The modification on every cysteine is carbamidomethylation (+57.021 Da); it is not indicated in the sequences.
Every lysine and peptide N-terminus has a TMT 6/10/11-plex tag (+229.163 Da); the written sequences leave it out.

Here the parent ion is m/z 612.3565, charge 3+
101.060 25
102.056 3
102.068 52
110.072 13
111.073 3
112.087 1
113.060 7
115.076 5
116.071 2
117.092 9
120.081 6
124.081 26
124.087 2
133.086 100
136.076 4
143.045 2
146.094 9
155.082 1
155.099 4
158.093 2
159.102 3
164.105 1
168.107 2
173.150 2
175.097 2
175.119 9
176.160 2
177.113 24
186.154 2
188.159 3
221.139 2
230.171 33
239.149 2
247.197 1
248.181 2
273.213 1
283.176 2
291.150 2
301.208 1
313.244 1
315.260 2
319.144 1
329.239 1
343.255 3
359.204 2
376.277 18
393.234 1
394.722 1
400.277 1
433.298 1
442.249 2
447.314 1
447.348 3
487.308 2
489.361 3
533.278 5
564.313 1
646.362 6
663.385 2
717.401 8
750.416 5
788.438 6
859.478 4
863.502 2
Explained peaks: {"y1": 175.119, "y4": 564.313, "y5": 663.385, "y6": 750.416, "y7": 863.502, "b3": 533.278, "b4": 646.362, "b5": 717.401, "b6": 788.438, "b7": 859.478, "y1-NH3": 158.093, "immonium E": 102.056, "immonium R-NH3": 112.087, "immonium F": 120.081, "cleaved tag": 230.171}
Best candidate: SSELAAALLSVFLER
How sure: 90%
Chemical formula: C80[13C]4H140N19[15N]O25; Theoretical neutral mass: 1834.0403 Da; Precursor mass error: +4.0 ppm; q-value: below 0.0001; From protein: Extended synaptotagmin-1 (Esyt1, Q3U7R1); Species: Mus musculus; Neutral mass: 1834.048 Da; Order not fixed by the main ion series: S1-E3, F12-E14

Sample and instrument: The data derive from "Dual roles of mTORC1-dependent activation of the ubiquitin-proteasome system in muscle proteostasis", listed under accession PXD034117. The biological material was derived from Mus musculus. Sample conditions: material: skeletal muscle. Digested with trypsin. The peptides were measured on Q Exactive HF.